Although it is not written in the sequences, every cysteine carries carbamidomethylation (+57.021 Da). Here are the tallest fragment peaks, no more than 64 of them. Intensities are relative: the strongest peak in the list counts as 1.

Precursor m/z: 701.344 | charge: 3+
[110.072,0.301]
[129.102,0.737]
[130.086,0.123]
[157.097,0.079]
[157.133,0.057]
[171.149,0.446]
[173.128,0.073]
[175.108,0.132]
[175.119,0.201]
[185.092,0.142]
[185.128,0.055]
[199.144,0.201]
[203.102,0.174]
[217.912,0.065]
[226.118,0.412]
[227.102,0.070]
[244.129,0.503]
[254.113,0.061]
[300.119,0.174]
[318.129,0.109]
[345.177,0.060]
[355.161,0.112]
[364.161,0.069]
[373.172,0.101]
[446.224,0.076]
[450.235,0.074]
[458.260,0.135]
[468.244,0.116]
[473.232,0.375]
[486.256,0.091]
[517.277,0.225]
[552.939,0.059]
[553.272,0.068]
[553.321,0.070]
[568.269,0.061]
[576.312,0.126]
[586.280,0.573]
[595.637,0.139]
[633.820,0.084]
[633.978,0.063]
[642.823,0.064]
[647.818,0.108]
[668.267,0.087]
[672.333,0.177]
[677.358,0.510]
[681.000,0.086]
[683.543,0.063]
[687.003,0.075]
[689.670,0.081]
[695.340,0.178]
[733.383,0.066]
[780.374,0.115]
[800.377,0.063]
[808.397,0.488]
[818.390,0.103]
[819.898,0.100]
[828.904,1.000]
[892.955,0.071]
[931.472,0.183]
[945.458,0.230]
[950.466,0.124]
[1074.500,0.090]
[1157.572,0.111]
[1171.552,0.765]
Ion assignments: y15 2+ at 828.904; y10 at 1171.552; y10 2+ at 586.280; y6 at 677.358; int(DK) at 244.129; y7 at 808.397; y8 2+ at 473.232; H immonium at 110.072; y8 at 945.458; y1 at 175.119; b9 at 931.472; p-H2O 3+ at 695.340; b3-H2O at 300.119; b2 at 203.102; b2-H2O at 185.092; y16 3+ at 595.637; a2 at 175.108; y5 at 576.312; y17 2+ at 950.466; y14 2+ at 780.374; b11 at 1157.572; b3 at 318.129; b12 2+ at 647.818; b8 at 818.390; int(PSST) at 373.172; y15-H2O 2+ at 819.898; int(PSSTL) at 486.256; y9 at 1074.500; y11-H2O 2+ at 633.820; b4 at 446.224; y16 2+ at 892.955; int(PE) at 227.102; int(PEH) at 364.161; y11 2+ at 642.823; b8-H2O at 800.377; y17 3+ at 633.978; int(TDK) at 345.177
Peptide matches: {"TTDKPSSTLPEHMTSQSVR": "99%"}
Molecular formula: C86H144N26O33S | From protein: Gtp binding protein (A0A0F7SJ19) | Protein positions: 286-304

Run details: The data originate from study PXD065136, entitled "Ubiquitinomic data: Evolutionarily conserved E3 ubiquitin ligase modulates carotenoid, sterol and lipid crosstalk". The sample was sourced from Phaffia rhodozyma. Sample conditions: strain: CBS 6938; genotype: wild type; material: cells; time: 12 h culture; extract: K-ε-GG ubiquitin remnant peptide enrichment. Proteolysis was carried out with trypsin. The peptide ions were fragmented by HCD; the mass spectrometer was Q Exactive HF-X.